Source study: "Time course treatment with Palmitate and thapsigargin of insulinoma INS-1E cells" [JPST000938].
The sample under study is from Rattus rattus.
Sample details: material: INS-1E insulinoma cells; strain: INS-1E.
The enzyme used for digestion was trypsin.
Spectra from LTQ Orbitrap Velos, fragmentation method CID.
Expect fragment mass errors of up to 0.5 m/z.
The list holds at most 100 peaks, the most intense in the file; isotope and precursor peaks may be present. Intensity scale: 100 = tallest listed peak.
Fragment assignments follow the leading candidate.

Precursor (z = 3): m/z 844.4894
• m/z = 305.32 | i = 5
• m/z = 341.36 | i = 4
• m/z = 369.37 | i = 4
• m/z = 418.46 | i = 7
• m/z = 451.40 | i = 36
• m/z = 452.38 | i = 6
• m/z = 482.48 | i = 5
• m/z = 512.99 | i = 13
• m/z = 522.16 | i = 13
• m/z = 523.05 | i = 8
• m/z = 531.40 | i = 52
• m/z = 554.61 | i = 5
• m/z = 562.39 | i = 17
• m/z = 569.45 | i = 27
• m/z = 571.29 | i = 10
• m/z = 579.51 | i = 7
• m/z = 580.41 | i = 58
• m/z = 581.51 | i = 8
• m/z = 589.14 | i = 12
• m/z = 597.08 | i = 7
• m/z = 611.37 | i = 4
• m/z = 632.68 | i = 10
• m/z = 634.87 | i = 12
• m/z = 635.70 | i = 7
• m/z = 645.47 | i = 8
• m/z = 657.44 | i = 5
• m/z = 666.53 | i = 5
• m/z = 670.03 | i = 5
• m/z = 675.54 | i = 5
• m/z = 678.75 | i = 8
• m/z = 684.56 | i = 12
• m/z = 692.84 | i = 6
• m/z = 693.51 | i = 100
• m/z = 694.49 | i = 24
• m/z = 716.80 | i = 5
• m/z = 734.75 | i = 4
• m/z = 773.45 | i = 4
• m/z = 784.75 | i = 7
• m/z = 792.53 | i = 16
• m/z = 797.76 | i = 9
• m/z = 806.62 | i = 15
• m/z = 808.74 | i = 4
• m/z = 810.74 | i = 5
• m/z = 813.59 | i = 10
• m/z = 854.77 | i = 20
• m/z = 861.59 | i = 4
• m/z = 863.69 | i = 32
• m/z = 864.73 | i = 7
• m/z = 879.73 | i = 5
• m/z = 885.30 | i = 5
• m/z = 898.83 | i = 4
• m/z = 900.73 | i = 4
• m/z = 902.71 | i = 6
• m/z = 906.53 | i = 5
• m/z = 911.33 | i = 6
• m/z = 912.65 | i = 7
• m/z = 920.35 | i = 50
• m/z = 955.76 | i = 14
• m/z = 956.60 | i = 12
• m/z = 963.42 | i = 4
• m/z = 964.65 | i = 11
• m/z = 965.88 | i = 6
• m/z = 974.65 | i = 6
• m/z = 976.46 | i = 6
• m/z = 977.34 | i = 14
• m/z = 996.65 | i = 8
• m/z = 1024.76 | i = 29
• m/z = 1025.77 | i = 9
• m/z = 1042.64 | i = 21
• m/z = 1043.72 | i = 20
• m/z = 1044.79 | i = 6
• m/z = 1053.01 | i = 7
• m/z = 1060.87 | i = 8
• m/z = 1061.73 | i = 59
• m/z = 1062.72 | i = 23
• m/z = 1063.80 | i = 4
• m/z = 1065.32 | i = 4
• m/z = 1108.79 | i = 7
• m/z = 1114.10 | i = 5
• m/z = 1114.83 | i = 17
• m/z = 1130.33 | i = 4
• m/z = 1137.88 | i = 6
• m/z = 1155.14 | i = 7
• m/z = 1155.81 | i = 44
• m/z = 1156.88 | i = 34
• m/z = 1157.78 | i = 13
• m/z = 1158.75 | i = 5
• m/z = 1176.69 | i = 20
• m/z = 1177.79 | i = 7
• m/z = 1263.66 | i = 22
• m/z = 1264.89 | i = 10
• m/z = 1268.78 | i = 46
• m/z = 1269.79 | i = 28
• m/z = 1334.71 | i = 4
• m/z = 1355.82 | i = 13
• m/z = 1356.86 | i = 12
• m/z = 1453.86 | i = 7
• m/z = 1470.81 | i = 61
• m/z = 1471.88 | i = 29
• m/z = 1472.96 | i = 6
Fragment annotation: 451.40 is y1 +K[iTRAQ8plex]; 580.41 is y2 +E; 693.51 is y3 +L; 806.62 is y4 +I; 964.65 is y6 +TG; 1061.73 is y7 +P; 1176.69 is y8 +D; 589.14 is y8^2; 1263.66 is y9 +S; 632.68 is y9^2; 418.46 is b1 +[iTRAQ8plex]-L; 531.40 is b2 +L; 645.47 is b3 +N; 792.53 is b4 +F; 1042.64 is b6 +YS; 1155.81 is b7 +L; 1268.78 is b8 +I; 634.87 is b8^2; 1355.82 is b9 +S; 1470.81 is b10 +D; 920.35 is b14^2; 562.39 is y2-H2O; 675.54 is y3-H2O; 1453.86 is b10-NH3; 854.77 is b13-H2O^2; 863.69 is y5 or b13^2; 452.38 is y1 iso1; 581.51 is y2 iso1; 694.49 is y3 iso1; 1062.72 is y7 iso1; 1156.88 is b7 iso1; 1177.79 is y8 iso1; 1269.79 is b8 iso1; 1356.86 is b9 iso1; 1471.88 is b10 iso1
Putative peptide: [iTRAQ8plex]-LLNFYSLISDPTGILEK[iTRAQ8plex]
Reliability: 0.99
Lower-ranked matches: none
Modifications: an iTRAQ 8-plex tag on the N-terminus and an iTRAQ 8-plex tag on K17; Explained intensity: 65%; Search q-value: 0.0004; Precursor neutral mass: 2530.446 Da; Order not fixed by the main ion series: Y5-S6, T12-G13